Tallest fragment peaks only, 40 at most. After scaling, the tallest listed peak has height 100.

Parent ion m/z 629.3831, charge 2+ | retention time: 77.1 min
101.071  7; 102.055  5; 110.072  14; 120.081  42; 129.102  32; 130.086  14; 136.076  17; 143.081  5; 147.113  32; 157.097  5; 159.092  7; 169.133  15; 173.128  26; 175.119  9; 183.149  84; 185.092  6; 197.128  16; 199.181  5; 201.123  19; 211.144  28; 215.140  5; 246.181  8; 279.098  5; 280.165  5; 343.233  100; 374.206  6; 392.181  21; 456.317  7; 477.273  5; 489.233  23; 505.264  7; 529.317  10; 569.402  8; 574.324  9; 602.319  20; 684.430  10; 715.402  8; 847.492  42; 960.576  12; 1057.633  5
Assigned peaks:
147.11 y1+
246.18 y2+
343.23 y3+
456.32 y4+
569.40 y5+
684.43 y6+
847.49 y7+
960.58 y8+
1057.63 y9+
529.32 y9++
201.12 b2+
574.32 b5+
129.10 y1-H2O+
130.09 y1-NH3+
280.17 b3-H2O+
173.13 a2+
157.10 internal SP-CO
169.13 internal PV-CO
183.15 internal PI-CO
185.09 internal SP
197.13 internal PV
211.14 internal PI
279.10 internal YD
374.21 internal PIY
392.18 internal IYD
489.23 internal PIYD
505.26 internal IYDL
602.32 internal PIYDL
715.40 internal PIYDLI
136.08 immonium Y
Top hit: LSPIYDLIPVK (0.90)
Calculated mass: 1256.7380 Da
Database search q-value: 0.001
Observed mass: 1256.752 Da

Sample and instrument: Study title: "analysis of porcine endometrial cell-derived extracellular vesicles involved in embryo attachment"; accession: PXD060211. The sample under study is from Sus scrofa domesticus. Protease used: trypsin. MS instrument: Q Exactive.